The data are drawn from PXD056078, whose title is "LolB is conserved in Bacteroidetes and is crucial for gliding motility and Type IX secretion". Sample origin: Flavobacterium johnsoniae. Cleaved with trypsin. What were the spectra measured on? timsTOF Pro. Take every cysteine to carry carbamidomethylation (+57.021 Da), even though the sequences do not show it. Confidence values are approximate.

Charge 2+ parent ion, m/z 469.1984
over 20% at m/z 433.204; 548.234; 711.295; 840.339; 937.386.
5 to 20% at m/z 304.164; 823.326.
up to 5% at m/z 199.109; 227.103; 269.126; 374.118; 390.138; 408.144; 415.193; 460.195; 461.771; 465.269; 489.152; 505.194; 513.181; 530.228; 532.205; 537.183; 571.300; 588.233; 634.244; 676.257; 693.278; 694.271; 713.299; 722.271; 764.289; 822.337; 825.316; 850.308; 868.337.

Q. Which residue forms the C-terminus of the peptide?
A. Arginine, i.e. R.

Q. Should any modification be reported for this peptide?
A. None to report.

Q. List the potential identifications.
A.
* PEYDEER (99%)

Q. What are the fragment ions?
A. 199.109 = a2; 227.103 = b2; 304.164 = y2; 374.118 = internal-DEE; 408.144 = internal-EYD; 415.193 = y3-18; 433.204 = y3; 460.195 = precursor-18^2+; 505.194 = b4; 530.228 = y4-18; 537.183 = internal-EYDE; 548.234 = y4; 634.244 = b5; 693.278 = y5-18; 694.271 = y5-17; 711.295 = y5; 822.337 = y6-18; 840.339 = y6; 937.386 = precursor

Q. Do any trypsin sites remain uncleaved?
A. No site was missed.

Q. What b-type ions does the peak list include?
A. b2, b4 and b5.